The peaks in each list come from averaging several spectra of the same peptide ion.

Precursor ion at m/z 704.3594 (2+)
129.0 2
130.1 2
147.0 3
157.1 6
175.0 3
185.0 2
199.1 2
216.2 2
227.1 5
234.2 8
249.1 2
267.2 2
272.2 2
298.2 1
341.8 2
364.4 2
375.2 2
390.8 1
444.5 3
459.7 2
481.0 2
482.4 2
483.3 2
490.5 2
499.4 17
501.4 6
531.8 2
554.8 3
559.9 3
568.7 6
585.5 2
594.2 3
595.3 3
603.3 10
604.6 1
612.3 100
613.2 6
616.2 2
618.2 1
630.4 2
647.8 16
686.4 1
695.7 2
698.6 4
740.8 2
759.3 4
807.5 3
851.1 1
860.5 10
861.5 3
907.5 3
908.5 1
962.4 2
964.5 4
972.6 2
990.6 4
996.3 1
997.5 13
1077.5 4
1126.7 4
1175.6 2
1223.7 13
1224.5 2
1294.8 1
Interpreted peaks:
y11^2: 612.3
y9^2: 499.4
y12^2: 647.8
y9: 997.5
y11: 1223.7
y11-18^2: 603.3
y8: 860.5
y2: 234.2
y5: 501.4
a2: 157.1
b9: 964.5
y10: 1126.7
y7: 759.3
y4: 444.5
y1: 147.0
b8: 907.5
y8 13C: 861.5
y2-18: 216.2
b2: 185.0
y11 13C: 1224.5
b8 13C: 908.5
Interpretation: IAPEHTEEGPLSK
Probability correct: 99%
Other contenders: n/a
Modifications: none; Theoretical neutral mass: 1406.7042 Da; Intensity explained: 70%; Protein's organism: Escherichia coli; Residues whose order the peaks leave open: P10-L11

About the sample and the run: organism=Escherichia coli. Fragmentation: HCD. Expect fragment mass errors of up to 0.5 m/z.